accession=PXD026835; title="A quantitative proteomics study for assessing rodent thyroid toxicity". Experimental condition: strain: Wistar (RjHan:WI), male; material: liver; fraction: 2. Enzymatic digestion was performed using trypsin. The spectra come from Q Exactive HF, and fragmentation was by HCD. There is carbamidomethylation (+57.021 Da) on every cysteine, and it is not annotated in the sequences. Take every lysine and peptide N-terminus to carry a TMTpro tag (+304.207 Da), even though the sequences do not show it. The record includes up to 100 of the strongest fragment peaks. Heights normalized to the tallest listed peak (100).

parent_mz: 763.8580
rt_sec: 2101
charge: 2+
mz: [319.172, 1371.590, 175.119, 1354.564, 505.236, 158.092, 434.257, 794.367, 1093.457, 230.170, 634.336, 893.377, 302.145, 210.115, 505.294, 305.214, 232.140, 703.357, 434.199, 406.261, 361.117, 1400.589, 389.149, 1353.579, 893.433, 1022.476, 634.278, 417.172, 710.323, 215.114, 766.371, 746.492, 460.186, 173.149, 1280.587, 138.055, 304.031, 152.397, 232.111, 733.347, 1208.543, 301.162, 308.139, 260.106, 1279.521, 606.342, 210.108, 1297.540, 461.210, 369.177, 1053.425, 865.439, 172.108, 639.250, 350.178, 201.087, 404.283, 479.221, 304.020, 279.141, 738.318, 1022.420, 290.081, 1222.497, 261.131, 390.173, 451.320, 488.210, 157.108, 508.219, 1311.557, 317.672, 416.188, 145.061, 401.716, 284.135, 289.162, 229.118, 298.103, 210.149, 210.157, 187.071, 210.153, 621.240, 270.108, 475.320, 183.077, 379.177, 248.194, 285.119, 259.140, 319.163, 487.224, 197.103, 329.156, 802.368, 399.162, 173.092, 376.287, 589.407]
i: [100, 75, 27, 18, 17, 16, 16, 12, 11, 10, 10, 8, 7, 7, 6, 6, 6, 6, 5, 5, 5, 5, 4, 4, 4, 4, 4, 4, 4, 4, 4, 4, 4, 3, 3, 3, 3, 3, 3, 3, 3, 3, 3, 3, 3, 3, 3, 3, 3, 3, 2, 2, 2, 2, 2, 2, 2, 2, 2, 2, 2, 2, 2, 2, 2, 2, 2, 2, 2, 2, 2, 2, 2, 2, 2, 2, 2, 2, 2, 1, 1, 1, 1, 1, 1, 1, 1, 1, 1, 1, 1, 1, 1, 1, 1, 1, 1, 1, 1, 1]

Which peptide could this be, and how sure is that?
1. EAECVEADSGR | 99%

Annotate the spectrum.
145.061 [int SG] | 157.108 [y1-H2O] | 158.092 [y1-NH3] | 173.092 [int AE-CO] | 175.119 [y1] | 183.077 [int AE-H2O] | 187.071 [int AD] | 201.087 [int AE] | 215.114 [y2-NH3] | 229.118 [int VE] | 232.111 [int CV-CO] | 232.140 [y2] | 260.106 [int CV] | 290.081 [int EC] | 301.162 [y3-H2O] | 302.145 [y3-NH3] | 305.214 [whole tag] | 319.172 [y3] | 361.117 [int AEC] | 389.149 [int ECV] | 406.261 [a1] | 416.188 [y4-H2O] | 417.172 [y4-NH3] | 434.199 [y4] | 434.257 [b1] | 460.186 [int AECV] | 487.224 [y5-H2O] | 488.210 [y5-NH3] | 505.236 [y5] | 505.294 [b2] | 606.342 [a3] | 634.278 [y6] | 634.336 [b3] | 733.347 [y7] | 766.371 [a4] | 794.367 [b4] | 865.439 [a5] | 893.377 [y8] | 893.433 [b5] | 1022.420 [y9] | 1022.476 [b6] | 1093.457 [y10] | 1208.543 [b8]

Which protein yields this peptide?
Keratin 81 (Krt83, Q6IG08), residues 163 to 173; number of other genes with the same peptide: 3.

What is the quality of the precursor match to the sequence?
From the calculated m/z, 763.8574, an error of +0.7 ppm follows.

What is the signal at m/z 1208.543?
You are looking at b8 at m/z 1208.543, which corresponds to the first 8 residues (EAECVEAD), charge 1+.